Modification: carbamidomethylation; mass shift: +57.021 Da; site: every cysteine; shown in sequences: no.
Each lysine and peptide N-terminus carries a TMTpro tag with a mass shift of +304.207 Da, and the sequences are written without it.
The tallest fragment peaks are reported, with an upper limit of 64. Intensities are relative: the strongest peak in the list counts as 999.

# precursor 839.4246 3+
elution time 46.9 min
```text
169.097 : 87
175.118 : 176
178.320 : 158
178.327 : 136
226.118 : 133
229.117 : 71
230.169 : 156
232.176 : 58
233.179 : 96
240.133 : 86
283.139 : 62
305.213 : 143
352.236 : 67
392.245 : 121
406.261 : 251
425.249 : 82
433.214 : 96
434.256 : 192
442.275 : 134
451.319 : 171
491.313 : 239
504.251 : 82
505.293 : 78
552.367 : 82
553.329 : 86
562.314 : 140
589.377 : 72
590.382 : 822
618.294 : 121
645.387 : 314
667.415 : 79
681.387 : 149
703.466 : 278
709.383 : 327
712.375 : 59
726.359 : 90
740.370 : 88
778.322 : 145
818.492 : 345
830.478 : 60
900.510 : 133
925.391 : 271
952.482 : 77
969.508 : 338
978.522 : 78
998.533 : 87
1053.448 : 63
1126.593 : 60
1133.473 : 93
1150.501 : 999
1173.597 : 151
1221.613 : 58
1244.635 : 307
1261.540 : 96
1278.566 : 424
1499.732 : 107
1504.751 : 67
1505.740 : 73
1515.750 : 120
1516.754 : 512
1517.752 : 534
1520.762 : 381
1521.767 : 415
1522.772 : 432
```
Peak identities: 175.118 [y(1)]; 1278.566 [y(13)]; 406.261 [b(1)]; 645.387 [b(4)]; 900.510 [b(7)]; 1261.540 [y(13)-17]; 305.213 [intact tag]
Candidates, best first:
1. TPAAPASPAAVPSEGSGGSTTGWR	tentative

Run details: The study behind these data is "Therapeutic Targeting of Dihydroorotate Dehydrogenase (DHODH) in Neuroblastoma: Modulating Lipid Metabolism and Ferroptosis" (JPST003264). This sample is of Homo sapiens origin. The sample: strain: SK-N-BE(2)C; material: cells; medium: DMEM with 10% fetal bovine serum; mixed conditions: Regorafenib vs DMSO vehicle, DHODH shRNA knockdown vs LacZ control; fraction: fraction 7. Proteins were digested with trypsin. For these measurements the instrument was Orbitrap Fusion Lumos and fragmentation was done by HCD.